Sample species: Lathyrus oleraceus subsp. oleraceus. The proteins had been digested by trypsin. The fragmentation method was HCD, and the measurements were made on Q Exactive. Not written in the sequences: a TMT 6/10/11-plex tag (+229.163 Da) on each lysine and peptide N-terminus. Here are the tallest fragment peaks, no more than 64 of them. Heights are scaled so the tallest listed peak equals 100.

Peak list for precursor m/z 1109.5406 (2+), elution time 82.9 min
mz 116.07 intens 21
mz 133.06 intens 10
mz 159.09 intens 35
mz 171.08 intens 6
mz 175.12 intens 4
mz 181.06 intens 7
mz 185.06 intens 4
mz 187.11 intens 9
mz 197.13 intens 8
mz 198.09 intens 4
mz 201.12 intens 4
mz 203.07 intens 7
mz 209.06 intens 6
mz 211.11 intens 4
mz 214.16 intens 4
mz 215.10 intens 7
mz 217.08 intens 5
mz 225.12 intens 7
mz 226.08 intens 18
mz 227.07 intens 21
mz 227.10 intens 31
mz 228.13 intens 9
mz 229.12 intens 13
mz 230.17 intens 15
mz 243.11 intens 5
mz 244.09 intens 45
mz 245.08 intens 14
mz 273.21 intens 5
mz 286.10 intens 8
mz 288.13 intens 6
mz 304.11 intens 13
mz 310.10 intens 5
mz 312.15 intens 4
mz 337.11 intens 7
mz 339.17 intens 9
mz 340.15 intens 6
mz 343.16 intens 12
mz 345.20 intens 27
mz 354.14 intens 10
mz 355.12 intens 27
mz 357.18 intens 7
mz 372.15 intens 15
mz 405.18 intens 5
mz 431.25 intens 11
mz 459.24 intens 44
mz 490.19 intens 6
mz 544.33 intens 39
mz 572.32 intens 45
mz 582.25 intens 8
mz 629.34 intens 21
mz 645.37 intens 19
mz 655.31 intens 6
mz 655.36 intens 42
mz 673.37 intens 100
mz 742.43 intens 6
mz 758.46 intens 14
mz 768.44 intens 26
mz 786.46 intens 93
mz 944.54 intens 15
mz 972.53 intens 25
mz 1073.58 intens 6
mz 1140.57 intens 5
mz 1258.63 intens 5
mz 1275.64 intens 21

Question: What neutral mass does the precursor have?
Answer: Subtract 1.00728 from the m/z and multiply the result by 2: 2217.067 Da.

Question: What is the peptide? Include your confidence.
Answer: DNLTLWTSDVQDQLDEP (very high)

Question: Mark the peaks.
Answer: {"y1": 116.07, "imm. W": 159.09, "internal-SD-H2O": 185.06, "internal-DV-CO": 187.11, "internal-LD-CO": 201.12, "internal-SD": 203.07, "internal-DV": 215.10, "internal-DE-CO": 217.08, "internal-DE-H2O": 227.07, "y2-H2O": 227.10, "internal-NL": 228.13, "internal-LD": 229.12, "whole tag": 230.17, "internal-QD": 244.09, "internal-DE": 245.08, "internal-TSD-H2O": 286.10, "internal-WT": 288.13, "internal-TSD": 304.11, "internal-DVQ": 343.16, "b1": 345.20, "internal-DQL": 357.18, "internal-QDQ": 372.15, "a2": 431.25, "b2": 459.24, "internal-WTSD": 490.19, "a3": 544.33, "b3": 572.32, "a4": 645.37, "b4-H2O": 655.36, "b4": 673.37, "a5": 758.46, "b5-H2O": 768.44, "b5": 786.46, "a6": 944.54, "b6": 972.53, "b7": 1073.58, "b9": 1275.64}

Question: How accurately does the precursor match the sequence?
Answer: Taking 1109.5393 as the calculated m/z, the error equals +1.2 ppm.

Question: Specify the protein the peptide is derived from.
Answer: 14-3-3-like protein B (KIW84_051569, A0A9D5AG37, Pisum sativum), residues 248 to 264 (shared; other genes: 1).

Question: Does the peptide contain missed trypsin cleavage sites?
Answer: It has none.

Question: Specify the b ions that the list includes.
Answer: b1, b2, b3, b4, b5, b6, b7 and b9.